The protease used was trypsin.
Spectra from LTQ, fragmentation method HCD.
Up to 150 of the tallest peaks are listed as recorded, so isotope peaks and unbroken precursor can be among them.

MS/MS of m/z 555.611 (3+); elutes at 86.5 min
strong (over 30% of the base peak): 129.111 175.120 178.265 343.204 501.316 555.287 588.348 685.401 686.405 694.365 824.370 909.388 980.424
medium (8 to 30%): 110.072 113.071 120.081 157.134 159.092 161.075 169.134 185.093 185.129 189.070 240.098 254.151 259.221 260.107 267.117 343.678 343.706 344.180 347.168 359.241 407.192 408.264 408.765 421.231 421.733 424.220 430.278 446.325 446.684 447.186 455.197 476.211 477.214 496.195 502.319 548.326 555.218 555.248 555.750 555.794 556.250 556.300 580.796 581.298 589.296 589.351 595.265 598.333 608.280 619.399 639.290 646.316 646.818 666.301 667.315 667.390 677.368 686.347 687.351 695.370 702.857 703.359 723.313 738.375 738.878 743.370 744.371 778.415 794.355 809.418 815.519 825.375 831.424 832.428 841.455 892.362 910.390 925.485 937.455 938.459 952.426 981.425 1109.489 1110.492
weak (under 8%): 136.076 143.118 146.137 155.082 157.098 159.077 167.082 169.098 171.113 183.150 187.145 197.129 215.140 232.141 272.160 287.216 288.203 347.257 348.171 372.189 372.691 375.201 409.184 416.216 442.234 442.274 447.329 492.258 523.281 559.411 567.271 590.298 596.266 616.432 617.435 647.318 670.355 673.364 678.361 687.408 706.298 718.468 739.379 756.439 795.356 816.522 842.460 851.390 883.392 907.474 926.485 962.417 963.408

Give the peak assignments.
175.120 is y1 | 288.203 is y2 | 359.241 is y3 | 430.278 is y4 | 501.316 is y5 | 588.348 is y6 | 685.401 is y7 | 343.204 is y7 2+ | 756.439 is y8 | 496.195 is b4 | 595.265 is b5 | 666.301 is b6 | 794.355 is b8 | 909.388 is b9 | 455.197 is b9 2+ | 980.424 is b10 | 667.390 is y7-H2O | 925.485 is y10-NH3 | 962.417 is b10-H2O | 567.271 is a5 | 952.426 is a10 | 409.184 is int(DGHV) | 110.072 is immonium H | 159.092 is immonium W | 343.706 is y7 2+ M+1 | 502.319 is y5 M+1 | 589.351 is y6 M+1 | 596.266 is b5 M+1 | 686.405 is y7 M+1 | 687.408 is y7 M+2 | 795.356 is b8 M+1 | 910.390 is b9 M+1 | 926.485 is y10-NH3 M+1 | 981.425 is b10 M+1

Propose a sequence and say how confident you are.
WDGHVAGADAPSAAALR
Estimated probability: 99%